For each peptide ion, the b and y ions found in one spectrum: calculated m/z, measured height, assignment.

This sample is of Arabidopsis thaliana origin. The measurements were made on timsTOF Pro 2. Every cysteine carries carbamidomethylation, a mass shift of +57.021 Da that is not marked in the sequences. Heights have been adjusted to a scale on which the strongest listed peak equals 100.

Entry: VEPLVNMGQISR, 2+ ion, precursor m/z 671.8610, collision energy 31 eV
1114.604;60 "y(10)"
1081.571;52 "b(10)"
1017.551;99 "y(9)"
904.467;43 "y(8)"
805.398;100 "y(7)"
560.315;77 "y(5)"
503.294;68 "y(4)"
439.255;66 "b(4)"

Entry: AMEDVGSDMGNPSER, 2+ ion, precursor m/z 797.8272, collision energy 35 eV
1392.570;26 "y(13)"
1263.527;34 "y(12)"
1148.500;62 "y(11)"
1049.432;50 "y(10)"
992.410;54 "y(9)"
805.303;44 "b(8)"
790.351;34 "y(7)"
690.276;100 "b(7)"
659.311;79 "y(6)"
603.244;44 "b(6)"
602.289;30 "y(5)"
546.223;17 "b(5)"
488.246;65 "y(4)"
447.154;75 "b(4)"
391.194;48 "y(3)"

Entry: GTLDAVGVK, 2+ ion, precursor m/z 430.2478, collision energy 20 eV
701.419;78 "y(7)"
588.335;100 "y(6)"
473.308;23 "y(5)"
402.271;51 "y(4)"
387.187;19 "b(4)"
303.203;59 "y(3)"

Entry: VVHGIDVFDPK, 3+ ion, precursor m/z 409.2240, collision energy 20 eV
720.404;75 "b(7)"
720.356;45 "y(6)"
621.336;57 "b(6)"
605.329;58 "y(5)"
506.309;40 "b(5)"
506.261;51 "y(4)"
393.224;51 "b(4)"
336.203;13 "b(3)"
244.166;100 "y(2)"